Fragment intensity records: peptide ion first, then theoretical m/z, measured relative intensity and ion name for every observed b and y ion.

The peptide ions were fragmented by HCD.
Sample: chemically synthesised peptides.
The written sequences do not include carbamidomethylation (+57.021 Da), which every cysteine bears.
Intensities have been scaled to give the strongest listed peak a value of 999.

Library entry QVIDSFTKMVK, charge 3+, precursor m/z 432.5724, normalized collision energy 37
[147.113] 994 <y1>
[228.134] 102 <b2>
[246.181] 498 <y2>
[253.162] 41 <y4++>
[303.686] 65 <y5++>
[377.220] 999 <y6++>
[377.222] 999 <y3>
[420.736] 236 <y7++>
[478.250] 200 <y8++>
[505.317] 470 <y4>
[606.364] 882 <y5>
[753.433] 299 <y6>
[840.465] 234 <y7>
[955.492] 349 <y8>

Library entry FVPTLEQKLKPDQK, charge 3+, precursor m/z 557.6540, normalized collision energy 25
[147.113] 48 <y1>
[247.144] 160 <b2>
[275.171] 57 <y2>
[487.251] 28 <y4>
[557.317] 85 <y9++>
[613.859] 33 <y10++>
[615.346] 11 <y5>
[664.383] 44 <y11++>
[698.895] 9 <b12++>
[712.909] 999 <y12++>
[728.430] 12 <y6>

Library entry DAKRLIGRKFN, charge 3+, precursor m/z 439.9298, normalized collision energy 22
[133.061] 241 <y1>
[187.071] 171 <b2>
[280.129] 58 <y2>
[292.679] 92 <b5++>
[349.221] 263 <b6++>
[455.783] 58 <b8++>
[502.312] 150 <y8++>
[519.830] 211 <b9++>
[566.359] 999 <y9++>
[593.364] 255 <b10++>
[601.878] 93 <y10++>
[621.347] 328 <y5>

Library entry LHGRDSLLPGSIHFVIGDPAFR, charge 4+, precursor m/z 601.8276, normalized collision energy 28
[175.119] 72 <y1>
[251.150] 165 <b2>
[290.154] 49 <b5++>
[333.670] 40 <b6++>
[390.212] 350 <b7++>
[446.754] 851 <b8++>
[461.921] 237 <b13+++>
[490.277] 646 <y4>
[504.937] 385 <y14+++>
[510.944] 220 <b14+++>
[511.277] 236 <y9++>
[543.967] 171 <b15+++>
[567.307] 158 <b11++>
[579.806] 75 <y10++>
[580.326] 80 <y16+++>
[581.662] 69 <b16+++>
[605.304] 77 <y5>
[623.849] 50 <b12++>
[639.011] 84 <b18+++>
[662.326] 326 <y6>
[692.378] 140 <b13++>
[708.375] 111 <y13++>
[718.720] 180 <y20+++>
[756.902] 999 <y14++>
[764.406] 161 <y21+++>
[775.410] 310 <y7>
[779.416] 321 <b7>
[874.478] 171 <y8>
[892.500] 312 <b8>
[1021.547] 118 <y9>

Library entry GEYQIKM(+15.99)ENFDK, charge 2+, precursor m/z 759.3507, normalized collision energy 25
[147.113] 260 <y1>
[187.071] 100 <b2>
[262.140] 278 <y2>
[350.135] 169 <b3>
[409.208] 139 <y3>
[478.193] 292 <b4>
[523.251] 156 <y4>
[584.787] 143 <y9++>
[591.277] 234 <b5>
[652.294] 123 <y5>
[666.319] 999 <y10++>
[686.298] 38 <b11++>
[799.329] 270 <y6>
[866.408] 39 <b7>
[927.424] 619 <y7>
[995.450] 115 <b8>
[1040.508] 369 <y8>
[1109.493] 92 <b9>
[1168.567] 108 <y9>
[1256.562] 96 <b10>
[1331.630] 35 <y10>
[1371.589] 218 <b11>

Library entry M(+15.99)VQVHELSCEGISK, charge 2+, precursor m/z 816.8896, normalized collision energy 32
[147.113] 527 <y1>
[234.145] 999 <y2>
[247.111] 173 <b2>
[347.229] 138 <y3>
[375.170] 751 <b3>
[404.250] 186 <y4>
[474.238] 118 <b4>
[580.274] 368 <y10++>
[693.324] 107 <y6>
[693.838] 127 <y12++>
[740.340] 140 <b6>
[743.372] 105 <y13++>
[780.356] 396 <y7>
[853.424] 150 <b7>
[893.440] 443 <y8>
[1022.482] 675 <y9>
[1159.541] 943 <y10>
[1258.610] 338 <y11>
[1286.550] 380 <b11>

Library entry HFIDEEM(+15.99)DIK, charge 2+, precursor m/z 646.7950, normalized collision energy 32
[147.113] 305 <y1>
[260.197] 468 <y2>
[285.135] 999 <b2>
[375.224] 63 <y3>
[398.219] 155 <b3>
[459.687] 29 <b7++>
[513.246] 164 <b4>
[522.259] 68 <y4>
[642.288] 96 <b5>
[651.302] 57 <y5>
[771.331] 133 <b6>
[780.344] 97 <y6>
[895.371] 233 <y7>
[918.366] 40 <b7>
[1008.455] 519 <y8>
[1033.393] 372 <b8>
[1146.477] 58 <b9>
[1155.524] 291 <y9>

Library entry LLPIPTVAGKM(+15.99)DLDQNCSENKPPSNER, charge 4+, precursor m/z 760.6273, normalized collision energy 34
[175.119] 123 <y1>
[227.175] 10 <b2>
[301.648] 17 <y5++>
[304.162] 19 <y2>
[324.228] 56 <b3>
[350.175] 157 <y6++>
[414.222] 24 <y7++>
[418.204] 24 <y3>
[471.244] 26 <y8++>
[505.237] 26 <y4>
[535.765] 8 <y9++>
[579.281] 33 <y10++>
[602.289] 140 <y5>
[659.296] 40 <y11++>
[699.342] 999 <y6>
[716.318] 38 <y12++>
[745.664] 16 <y19+++>
[769.343] 75 <y20+++>
[780.347] 51 <y13++>
[802.366] 29 <y21+++>
[827.437] 54 <y7>
[836.048] 19 <y22+++>
[837.860] 31 <y14++>
[894.402] 48 <y15++>
[941.480] 65 <y8>
[951.916] 46 <y16++>
[1025.434] 25 <y17++>
[1070.522] 22 <y9>
[1089.481] 16 <y18++>
[1117.992] 39 <y19++>
[1153.510] 47 <y20++>
[1157.555] 37 <y10>
[1203.045] 14 <y21++>
[1317.585] 16 <y11>
[1431.628] 14 <y12>
[1559.687] 18 <y13>
[1787.798] 8 <y15>

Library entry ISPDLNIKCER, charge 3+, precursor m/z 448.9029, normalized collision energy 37
[175.119] 361 <y1>
[201.123] 556 <b2>
[304.162] 77 <y2>
[410.211] 174 <y6++>
[464.192] 494 <y3>
[466.753] 230 <y7++>
[524.266] 286 <y8++>
[572.793] 197 <y9++>
[592.287] 999 <y4>
[705.371] 504 <y5>
[819.414] 726 <y6>
[932.498] 315 <y7>
[1047.525] 429 <y8>

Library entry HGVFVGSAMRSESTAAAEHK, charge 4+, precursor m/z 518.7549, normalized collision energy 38
[147.113] 431 <y1>
[195.088] 552 <b2>
[207.111] 36 <y3++>
[278.148] 51 <y5++>
[284.172] 483 <y2>
[294.156] 596 <b3>
[396.199] 33 <y11+++>
[441.224] 999 <b4>
[484.251] 268 <y4>
[540.293] 195 <b5>
[555.289] 361 <y5>
[597.314] 148 <b6>
[626.326] 222 <y6>
[629.803] 152 <b12++>
[673.320] 116 <b13++>
[684.346] 39 <b7>
[694.833] 46 <y13++>
[723.843] 44 <b14++>
[766.860] 185 <y15++>
[939.462] 97 <y18++>